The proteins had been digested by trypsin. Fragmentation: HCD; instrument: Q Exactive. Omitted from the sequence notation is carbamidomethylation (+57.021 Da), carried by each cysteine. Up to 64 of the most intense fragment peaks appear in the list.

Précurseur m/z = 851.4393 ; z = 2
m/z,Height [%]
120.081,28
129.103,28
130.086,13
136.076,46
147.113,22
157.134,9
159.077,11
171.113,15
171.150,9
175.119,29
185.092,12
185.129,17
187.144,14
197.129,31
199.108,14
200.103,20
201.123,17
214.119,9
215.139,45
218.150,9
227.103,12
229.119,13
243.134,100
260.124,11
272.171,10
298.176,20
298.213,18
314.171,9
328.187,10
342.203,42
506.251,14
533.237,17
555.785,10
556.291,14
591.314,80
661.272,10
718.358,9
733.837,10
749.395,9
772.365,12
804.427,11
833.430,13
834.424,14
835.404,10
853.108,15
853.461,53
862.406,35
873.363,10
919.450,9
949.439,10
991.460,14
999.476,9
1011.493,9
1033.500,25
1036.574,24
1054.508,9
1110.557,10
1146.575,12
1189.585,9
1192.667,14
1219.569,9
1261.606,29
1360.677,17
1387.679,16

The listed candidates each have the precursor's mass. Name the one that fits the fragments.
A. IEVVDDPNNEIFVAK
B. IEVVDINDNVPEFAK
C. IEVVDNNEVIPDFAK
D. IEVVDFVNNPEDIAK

B (IEVVDINDNVPEFAK).

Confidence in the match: 0.99
Annotation: 120.08 = imm. F, 129.10 = y1-H2O, 130.09 = y1-NH3, 147.11 = y1, 201.12 = y2-NH3, 215.14 = a2, 218.15 = y2, 243.13 = b2, 314.17 = int. VVD, 328.19 = int. EVV, 342.20 = b3, 591.31 = y5, 804.43 = y7, 919.45 = y8, 1033.50 = y9, 1146.58 = y10, 1261.61 = y11, 1360.68 = y12